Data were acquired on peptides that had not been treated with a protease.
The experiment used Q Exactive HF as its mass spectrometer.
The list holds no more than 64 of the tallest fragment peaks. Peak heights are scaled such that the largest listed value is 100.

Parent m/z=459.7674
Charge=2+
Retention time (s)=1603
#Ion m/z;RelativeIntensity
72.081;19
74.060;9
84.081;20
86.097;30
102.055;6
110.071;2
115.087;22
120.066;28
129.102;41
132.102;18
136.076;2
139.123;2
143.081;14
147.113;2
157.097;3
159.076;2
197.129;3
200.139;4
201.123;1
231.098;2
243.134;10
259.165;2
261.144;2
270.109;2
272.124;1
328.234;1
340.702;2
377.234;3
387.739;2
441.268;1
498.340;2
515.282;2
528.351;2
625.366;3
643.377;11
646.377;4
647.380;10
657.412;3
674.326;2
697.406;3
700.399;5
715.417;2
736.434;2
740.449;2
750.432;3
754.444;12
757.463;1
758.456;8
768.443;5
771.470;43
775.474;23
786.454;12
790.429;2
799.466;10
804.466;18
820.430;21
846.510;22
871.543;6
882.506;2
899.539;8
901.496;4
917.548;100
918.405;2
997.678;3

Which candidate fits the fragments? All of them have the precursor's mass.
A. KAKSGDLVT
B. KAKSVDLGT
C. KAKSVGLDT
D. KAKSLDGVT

Choice D (KAKSLDGVT).

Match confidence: 99%
Annotated peaks:
72.08 → Imm-V
74.06 → Imm-T
84.08 → Imm-K-NH3
86.10 → Imm-L/I
102.06 → y1-H2O
120.07 → y1
200.14 → b2
201.12 → y2-H2O
328.23 → b3
528.35 → b5
625.37 → b6-H2O
643.38 → b6
700.40 → b7
771.47 → a8
790.43 → y8
799.47 → b8